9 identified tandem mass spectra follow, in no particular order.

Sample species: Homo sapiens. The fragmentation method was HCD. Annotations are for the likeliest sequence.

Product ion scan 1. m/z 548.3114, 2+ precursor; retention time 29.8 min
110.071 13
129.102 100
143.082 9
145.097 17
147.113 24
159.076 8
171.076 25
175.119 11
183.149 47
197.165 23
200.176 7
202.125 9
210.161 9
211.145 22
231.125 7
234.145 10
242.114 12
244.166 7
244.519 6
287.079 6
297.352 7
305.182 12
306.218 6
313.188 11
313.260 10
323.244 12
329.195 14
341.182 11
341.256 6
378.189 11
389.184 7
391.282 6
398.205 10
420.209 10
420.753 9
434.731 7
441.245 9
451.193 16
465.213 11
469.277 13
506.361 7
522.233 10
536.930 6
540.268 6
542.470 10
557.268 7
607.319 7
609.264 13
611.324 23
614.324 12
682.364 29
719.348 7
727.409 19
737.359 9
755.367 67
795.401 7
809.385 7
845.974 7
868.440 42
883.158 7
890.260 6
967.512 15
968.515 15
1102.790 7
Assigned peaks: 110.071 [imm. H]; 129.102 [y1-H2O]; 147.113 [y1]; 200.176 [a2]; 210.161 [b2-H2O]; 211.145 [b2-NH3]; 234.145 [y2]; 305.182 [y3]; 313.260 [a3]; 323.244 [b3-H2O]; 341.256 [b3]; 378.189 [y7++]; 420.209 [y4]; 434.731 [y8++]; 451.193 [int(PTHD)]; 522.233 [int(PTHDA)]; 557.268 [y5]; 609.264 [int(PTHDAS)]; 737.359 [y7-H2O]; 755.367 [y7]; 868.440 [y8]; 967.512 [y9]; 968.515 [y9 isotope]
Top hit: KVLPTHDASK [confident, 99%]

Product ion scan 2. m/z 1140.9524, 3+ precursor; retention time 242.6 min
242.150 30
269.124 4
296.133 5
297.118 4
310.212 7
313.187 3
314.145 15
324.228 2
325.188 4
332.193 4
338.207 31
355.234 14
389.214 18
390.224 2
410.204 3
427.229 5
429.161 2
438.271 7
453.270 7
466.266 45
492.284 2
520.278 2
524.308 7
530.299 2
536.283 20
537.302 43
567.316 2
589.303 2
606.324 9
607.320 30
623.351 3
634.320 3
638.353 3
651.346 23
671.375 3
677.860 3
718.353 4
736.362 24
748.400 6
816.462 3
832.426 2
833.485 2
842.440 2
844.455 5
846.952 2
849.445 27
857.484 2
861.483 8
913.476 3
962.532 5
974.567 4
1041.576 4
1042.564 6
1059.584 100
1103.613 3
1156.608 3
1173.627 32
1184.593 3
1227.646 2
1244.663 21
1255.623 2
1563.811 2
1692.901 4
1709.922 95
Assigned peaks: 242.150 [int(QL)]; 313.187 [int(LQA)]; 314.145 [int(QAN)]; 324.228 [int(PIL)]; 325.188 [int(NPI)]; 332.193 [y3]; 355.234 [int(QLL)]; 389.214 [y4]; 427.229 [int(LQAN)]; 438.271 [int(NPIL)]; 453.270 [int(PILE)]; 524.308 [int(PILEA)]; 530.299 [y10++]; 536.283 [y5]; 607.320 [y6]; 671.375 [int(PILEAF)]; 677.860 [y13-H2O++]; 718.353 [y7-H2O]; 736.362 [y7]; 832.426 [y8-NH3]; 849.445 [y8]; 962.532 [y9]; 1041.576 [y10-H2O]; 1042.564 [y10-NH3]; 1059.584 [y10]; 1156.608 [y11-NH3]; 1173.627 [y11]; 1227.646 [y12-NH3]; 1244.663 [y12]; 1709.922 [y16-NH3]
Top hit: [Acetyl]-HKGKKDTSITGELEKQLLQANPILEAFGNAK [fairly confident, 90%]

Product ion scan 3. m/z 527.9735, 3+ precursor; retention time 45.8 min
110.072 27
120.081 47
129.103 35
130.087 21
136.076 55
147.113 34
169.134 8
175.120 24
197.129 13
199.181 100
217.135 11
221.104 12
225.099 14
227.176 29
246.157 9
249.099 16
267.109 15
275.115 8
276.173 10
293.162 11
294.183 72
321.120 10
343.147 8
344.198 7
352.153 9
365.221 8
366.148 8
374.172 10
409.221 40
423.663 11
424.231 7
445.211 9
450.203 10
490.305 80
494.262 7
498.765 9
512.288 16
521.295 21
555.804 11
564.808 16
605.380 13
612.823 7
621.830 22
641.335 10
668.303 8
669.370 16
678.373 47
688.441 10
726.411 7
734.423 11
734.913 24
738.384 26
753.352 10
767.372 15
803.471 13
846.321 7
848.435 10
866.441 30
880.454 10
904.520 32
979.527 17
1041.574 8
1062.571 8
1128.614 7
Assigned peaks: 110.072 [imm. H]; 120.081 [imm. F]; 129.103 [y1-H2O]; 130.087 [y1-NH3]; 147.113 [y1]; 197.129 [y3++]; 199.181 [a2]; 225.099 [int(SH)]; 227.176 [b2]; 276.173 [y2-H2O]; 294.183 [y2]; 344.198 [int(PVF)]; 490.305 [y4]; 512.288 [y9-H2O++]; 521.295 [y9++]; 555.804 [y10-H2O++]; 564.808 [y10++]; 612.823 [y11-H2O++]; 621.830 [y11++]; 669.370 [y12-H2O++]; 678.373 [y12++]; 688.441 [y6]; 734.913 [y13++]; 803.471 [y7]; 904.520 [y8]; 1041.574 [y9]; 1128.614 [y10]
Top hit: ILLNSHTDVVPVFK [confident, 99%]

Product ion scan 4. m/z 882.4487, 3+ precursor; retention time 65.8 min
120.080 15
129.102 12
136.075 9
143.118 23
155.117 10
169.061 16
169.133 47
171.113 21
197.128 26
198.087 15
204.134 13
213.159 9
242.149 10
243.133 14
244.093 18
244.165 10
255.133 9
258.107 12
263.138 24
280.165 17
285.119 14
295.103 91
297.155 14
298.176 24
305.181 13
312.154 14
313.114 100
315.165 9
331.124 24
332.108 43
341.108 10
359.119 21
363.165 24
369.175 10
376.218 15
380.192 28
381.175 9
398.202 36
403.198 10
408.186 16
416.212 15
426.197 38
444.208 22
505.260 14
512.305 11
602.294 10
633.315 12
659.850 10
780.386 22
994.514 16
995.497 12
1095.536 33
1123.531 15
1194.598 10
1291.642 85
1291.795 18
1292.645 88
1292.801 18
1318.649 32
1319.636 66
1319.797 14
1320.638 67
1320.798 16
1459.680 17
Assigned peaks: 120.080 [imm. F]; 129.102 [y1-H2O]; 204.134 [y2]; 305.181 [y3]; 376.218 [y4]; 398.202 [a4]; 408.186 [b4-H2O]; 426.197 [b4]; 505.260 [y5]; 633.315 [y6]; 780.386 [y7]; 994.514 [y9]
Top hit: [Carbamyl]-GVEPDLTREGGSIPVTLTFQEATGK [fairly confident, 85%]

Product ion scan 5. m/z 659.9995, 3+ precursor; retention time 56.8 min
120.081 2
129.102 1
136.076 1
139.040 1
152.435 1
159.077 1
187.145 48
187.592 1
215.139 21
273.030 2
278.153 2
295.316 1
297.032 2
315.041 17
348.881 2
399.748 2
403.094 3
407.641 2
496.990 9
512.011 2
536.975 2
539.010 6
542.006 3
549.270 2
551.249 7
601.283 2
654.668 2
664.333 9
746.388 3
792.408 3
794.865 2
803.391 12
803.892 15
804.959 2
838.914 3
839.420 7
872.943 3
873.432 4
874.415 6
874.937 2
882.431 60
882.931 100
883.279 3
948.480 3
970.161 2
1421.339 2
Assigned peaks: 129.102 [y1-H2O]; 159.077 [int(SA)]; 187.145 [a2]; 215.139 [b2]; 278.153 [y2]; 551.249 [y5]; 601.283 [b12++]; 664.333 [y6]; 803.391 [y15++]; 803.892 [y15++ isotope]; 838.914 [y16++]; 882.431 [y17++]; 882.931 [y17++ isotope]; 948.480 [y9]
Top hit: TISAN[Deamidated]GDKEIGNIISDAMK [fairly confident, 90%]

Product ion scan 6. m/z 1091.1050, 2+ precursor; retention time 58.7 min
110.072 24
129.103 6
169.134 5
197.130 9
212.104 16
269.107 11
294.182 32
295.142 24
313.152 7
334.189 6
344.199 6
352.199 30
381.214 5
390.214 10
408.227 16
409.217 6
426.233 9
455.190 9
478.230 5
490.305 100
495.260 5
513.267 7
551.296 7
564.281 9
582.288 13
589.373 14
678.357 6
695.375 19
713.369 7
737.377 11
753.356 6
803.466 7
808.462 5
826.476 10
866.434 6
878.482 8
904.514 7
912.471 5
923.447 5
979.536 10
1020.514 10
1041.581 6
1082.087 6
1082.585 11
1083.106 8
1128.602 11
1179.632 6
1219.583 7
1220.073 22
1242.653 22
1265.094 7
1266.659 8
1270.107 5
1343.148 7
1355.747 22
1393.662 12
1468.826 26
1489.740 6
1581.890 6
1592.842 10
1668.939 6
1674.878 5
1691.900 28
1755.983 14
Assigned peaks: 110.072 [imm. H]; 129.103 [y1-H2O]; 169.134 [int(VP-CO)]; 197.130 [int(VP)]; 212.104 [b2]; 294.182 [y2]; 295.142 [b3-H2O]; 313.152 [b3]; 344.199 [int(PVF)]; 408.227 [b4-H2O]; 426.233 [b4]; 490.305 [y4]; 495.260 [b5-H2O]; 513.267 [b5]; 582.288 [b6-H2O]; 589.373 [y5]; 678.357 [y12++]; 695.375 [b7-H2O]; 713.369 [b7]; 803.466 [y7]; 808.462 [b8-H2O]; 826.476 [b8]; 878.482 [y16++]; 904.514 [y8]; 1041.581 [y9]; 1082.087 [p-H2O++]; 1082.585 [p-NH3++]; 1128.602 [y10]; 1242.653 [y11]; 1355.747 [y12]; 1468.826 [y13]; 1581.890 [y14]; 1592.842 [b15]; 1668.939 [y15]; 1674.878 [b16-NH3]; 1691.900 [b16]; 1755.983 [y16]
Top hit: NPTLSSILLNSHTDVVPVFK [confident, 99%]

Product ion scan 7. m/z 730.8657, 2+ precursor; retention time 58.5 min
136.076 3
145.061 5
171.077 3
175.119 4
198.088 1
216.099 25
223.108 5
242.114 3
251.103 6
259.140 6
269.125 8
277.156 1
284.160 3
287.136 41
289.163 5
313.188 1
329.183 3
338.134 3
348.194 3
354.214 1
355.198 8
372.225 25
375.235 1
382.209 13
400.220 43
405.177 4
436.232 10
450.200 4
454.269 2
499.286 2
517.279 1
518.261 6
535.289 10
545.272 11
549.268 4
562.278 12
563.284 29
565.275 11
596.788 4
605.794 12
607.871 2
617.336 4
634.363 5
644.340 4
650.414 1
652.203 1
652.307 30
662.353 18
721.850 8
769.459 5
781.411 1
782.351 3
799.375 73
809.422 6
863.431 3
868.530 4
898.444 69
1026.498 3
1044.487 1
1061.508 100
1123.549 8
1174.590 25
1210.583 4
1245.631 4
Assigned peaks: 136.076 [imm. Y]; 145.061 [b2]; 175.119 [y1]; 198.088 [b3-H2O]; 216.099 [b3]; 259.140 [a4]; 269.125 [b4-H2O]; 277.156 [int(LY)]; 287.136 [b4]; 289.163 [y2]; 313.188 [int(GAAL)]; 348.194 [int(ALY)]; 372.225 [a5]; 382.209 [b5-H2O]; 400.220 [b5]; 436.232 [y3]; 535.289 [a6]; 545.272 [b6-H2O]; 563.284 [b6]; 565.275 [y4]; 644.340 [b7-H2O]; 652.307 [y5]; 662.353 [b7]; 782.351 [y6-NH3]; 799.375 [y6]; 809.422 [b8]; 898.444 [y7]; 1044.487 [y8-NH3]; 1061.508 [y8]; 1174.590 [y9]; 1245.631 [y10]
Top hit: SGAALYVFSEFNR [confident, 99%]

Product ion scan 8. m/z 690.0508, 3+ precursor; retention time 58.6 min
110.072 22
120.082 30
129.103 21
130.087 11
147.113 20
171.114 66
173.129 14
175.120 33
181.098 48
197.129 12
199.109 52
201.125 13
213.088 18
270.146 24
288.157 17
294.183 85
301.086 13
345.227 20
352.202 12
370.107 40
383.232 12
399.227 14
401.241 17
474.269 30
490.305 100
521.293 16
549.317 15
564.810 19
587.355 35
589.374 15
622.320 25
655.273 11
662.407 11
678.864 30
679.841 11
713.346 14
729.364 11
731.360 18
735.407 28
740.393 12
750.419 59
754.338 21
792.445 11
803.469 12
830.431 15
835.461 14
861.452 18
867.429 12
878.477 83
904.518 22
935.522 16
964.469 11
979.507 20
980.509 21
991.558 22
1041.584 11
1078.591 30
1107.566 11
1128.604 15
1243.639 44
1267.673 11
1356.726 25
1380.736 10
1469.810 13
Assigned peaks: 110.072 [imm. H]; 120.082 [imm. F]; 129.103 [y1-H2O]; 130.087 [y1-NH3]; 147.113 [y1]; 171.114 [a2]; 173.129 [int(LS-CO)]; 181.098 [b2-H2O]; 197.129 [y3++]; 199.109 [b2]; 201.125 [int(LS)]; 270.146 [int(LSS-H2O)]; 288.157 [int(LSS)]; 294.183 [y2]; 399.227 [b4]; 401.241 [int(LSSI)]; 490.305 [y4]; 521.293 [y9++]; 564.810 [y10++]; 589.374 [y5]; 622.320 [y11++]; 678.864 [y12++]; 735.407 [y13++]; 740.393 [b14++]; 803.469 [y7]; 835.461 [y15++]; 904.518 [y8]; 935.522 [y17++]; 1041.584 [y9]; 1128.604 [y10]; 1243.639 [y11]; 1356.726 [y12]; 1469.810 [y13]
Top hit: PTLSSILLN[Deamidated]SHTDVVPVFK [confident, 99%]

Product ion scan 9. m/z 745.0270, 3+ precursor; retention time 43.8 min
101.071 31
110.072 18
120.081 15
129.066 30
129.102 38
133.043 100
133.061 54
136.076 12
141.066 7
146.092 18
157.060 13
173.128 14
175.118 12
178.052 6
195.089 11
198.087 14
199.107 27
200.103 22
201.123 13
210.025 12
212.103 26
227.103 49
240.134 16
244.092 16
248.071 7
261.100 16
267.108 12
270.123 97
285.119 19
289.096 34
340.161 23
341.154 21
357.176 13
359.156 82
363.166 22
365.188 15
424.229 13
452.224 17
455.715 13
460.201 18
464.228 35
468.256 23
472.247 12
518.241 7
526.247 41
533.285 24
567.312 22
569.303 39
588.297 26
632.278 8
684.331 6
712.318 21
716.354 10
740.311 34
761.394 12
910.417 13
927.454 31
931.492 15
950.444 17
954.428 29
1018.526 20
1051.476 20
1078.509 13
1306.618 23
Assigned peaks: 101.071 [a2]; 110.072 [imm. H]; 129.066 [b2]; 133.043 [imm. C(cam)]; 133.061 [y1]; 244.092 [y2-H2O]; 261.100 [a3]; 289.096 [b3]; 340.161 [int(PNQ)]; 357.176 [int(QLD)]; 359.156 [y3]; 455.715 [y8-NH3++]; 460.201 [y4]; 464.228 [y8++]; 468.256 [int(PNQK)]; 472.247 [int(NQKT)]; 567.312 [int(PIQLD)]; 569.303 [int(PNQKT)]; 588.297 [y5]; 712.318 [a8]; 716.354 [y6]; 740.311 [b8]; 910.417 [y8-NH3]; 927.454 [y8]; 950.444 [b10]; 1078.509 [b11]; 1306.618 [b13]
Top hit: AGC[Carbamidomethyl]SGLGHPIQLDPNQKTPEN [confident, 99%]